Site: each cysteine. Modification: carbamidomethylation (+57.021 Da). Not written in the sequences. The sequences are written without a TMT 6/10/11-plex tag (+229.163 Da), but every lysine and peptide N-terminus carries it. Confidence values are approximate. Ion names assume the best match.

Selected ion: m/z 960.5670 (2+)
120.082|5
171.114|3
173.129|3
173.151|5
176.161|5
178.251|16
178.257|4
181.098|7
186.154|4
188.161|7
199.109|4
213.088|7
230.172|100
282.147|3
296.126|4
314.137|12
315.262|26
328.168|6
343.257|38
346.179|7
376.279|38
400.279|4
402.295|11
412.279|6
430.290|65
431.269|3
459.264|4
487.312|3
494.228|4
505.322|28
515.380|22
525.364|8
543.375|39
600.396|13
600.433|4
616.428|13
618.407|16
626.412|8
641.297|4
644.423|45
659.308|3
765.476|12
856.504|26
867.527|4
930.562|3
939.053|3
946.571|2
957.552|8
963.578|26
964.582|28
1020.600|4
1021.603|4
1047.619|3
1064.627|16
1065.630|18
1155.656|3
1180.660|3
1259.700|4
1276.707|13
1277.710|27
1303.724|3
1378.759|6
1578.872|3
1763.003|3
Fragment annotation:
* 120.08 = immonium F
* 171.11 = internal TP-28
* 181.10 = internal TP-18
* 199.11 = internal TP
* 213.09 = internal PD
* 230.17 = whole tag
* 296.13 = internal TPD-18
* 314.14 = internal TPD
* 315.26 = a1
* 328.17 = internal PTF-18
* 343.26 = b1
* 346.18 = internal PTF
* 376.28 = y1
* 402.30 = a2
* 412.28 = b2-18
* 430.29 = b2
* 459.26 = internal PTFI
* 487.31 = y2-18
* 505.32 = y2
* 515.38 = a3
* 525.36 = b3-18
* 543.38 = b3
* 600.40 = y3-18
* 616.43 = a4
* 618.41 = y3
* 626.41 = b4-18
* 644.42 = b4
* 659.31 = internal PDTPTF
* 765.48 = y4
* 856.50 = b6
* 957.55 = b7
* 963.58 = y6
* 964.58 = y6 iso1
* 1064.63 = y7
* 1065.63 = y7 iso1
* 1155.66 = b9
* 1276.71 = y9
Suggested sequence: LSLTPDTPTFIEK (confidence 99%)
Modified residues: only the fixed ones; Calculated monoisotopic mass: 1919.1021 Da; Share of listed intensity explained: 84%; Bond coverage: 10 of 12; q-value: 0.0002; Organism: Desulfitobacterium hafniense

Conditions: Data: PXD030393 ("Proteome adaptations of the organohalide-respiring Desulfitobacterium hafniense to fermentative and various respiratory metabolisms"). The sample is from Desulfitobacterium hafniense DCB-2. The sample: strain: DCB-2; material: cells; extract: OFF-Gel peptide fraction; fraction: 02. Digestion of the proteins employed trypsin. Recorded with HCD fragmentation (instrument: Orbitrap Fusion Lumos).